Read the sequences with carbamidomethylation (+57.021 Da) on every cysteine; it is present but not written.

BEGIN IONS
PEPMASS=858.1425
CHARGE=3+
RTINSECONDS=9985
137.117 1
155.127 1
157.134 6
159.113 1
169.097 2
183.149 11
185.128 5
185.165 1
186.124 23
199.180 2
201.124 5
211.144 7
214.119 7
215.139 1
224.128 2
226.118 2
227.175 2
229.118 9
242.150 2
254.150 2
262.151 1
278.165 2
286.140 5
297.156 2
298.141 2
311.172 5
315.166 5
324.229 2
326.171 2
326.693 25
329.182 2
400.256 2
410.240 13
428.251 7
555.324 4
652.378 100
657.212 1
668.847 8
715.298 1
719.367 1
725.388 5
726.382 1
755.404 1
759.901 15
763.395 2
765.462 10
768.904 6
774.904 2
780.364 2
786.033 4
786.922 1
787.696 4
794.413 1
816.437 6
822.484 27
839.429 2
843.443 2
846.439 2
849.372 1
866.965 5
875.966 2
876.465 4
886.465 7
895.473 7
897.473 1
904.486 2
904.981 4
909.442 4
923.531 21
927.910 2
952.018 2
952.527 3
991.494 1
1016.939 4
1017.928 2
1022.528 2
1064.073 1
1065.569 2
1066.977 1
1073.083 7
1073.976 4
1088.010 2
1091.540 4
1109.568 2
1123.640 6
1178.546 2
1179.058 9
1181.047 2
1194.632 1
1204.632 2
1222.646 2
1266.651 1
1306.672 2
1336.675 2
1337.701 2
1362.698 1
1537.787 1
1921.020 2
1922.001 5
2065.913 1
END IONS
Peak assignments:
mz,ion
652.378,y6
822.484,y8
326.693,y6(2+)
923.531,y9
759.901,b16-H2O(2+)
410.240,b5-H2O
183.149,int LP-CO
765.462,y7
229.118,int DL
668.847,b14(2+)
428.251,b5
211.144,int LP
1073.083,y21(2+)
895.473,b19-H2O(2+)
816.437,b17-H2O(2+)
157.134,a2
768.904,b16(2+)
1123.640,y11
311.172,b4-H2O
866.965,b18-H2O(2+)
725.388,b15(2+)
201.124,int LS
185.128,b2
904.981,b19(2+) iso1
876.465,b18(2+) iso1
555.324,y5
952.527,b20-H2O(2+) iso1
169.097,int PA
875.966,b18(2+)
1336.675,b14
329.182,b4
904.486,b19(2+)
242.150,b3
278.165,y5(2+)
326.171,int VPE
1065.569,b11
400.256,a5
952.018,b20-H2O(2+)
1204.632,b13-NH3
226.118,int PAG
1064.073,y21-H2O(2+)
897.473,b9
262.151,y2
215.139,int LT
What it could be:
1. AIGSVPERSPAGVDLSLTGLPPPVSR [99%]
Elemental formula: C113H190N32O36
Matched intensity: 70%
From protein: Centrosomal protein of 131 kDa (CEP131, Q9UPN4)
Position in protein: 6-31
Organism: Homo sapiens
Order not shown by the fragments: A1-I2, P6-S9, P10-A11, G12-D14, P22-V24, S25-R26

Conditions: The sample under study is from Homo sapiens. Conditions of this sample: material: cells; strain: 143B.TK- and its rho0 derivative (mixed); method: SILAC labelling, Q Exactive; silac mix: rho0 cells versus parental 143B.TK- cells. The proteins had been digested by trypsin. Spectra were acquired by HCD fragmentation.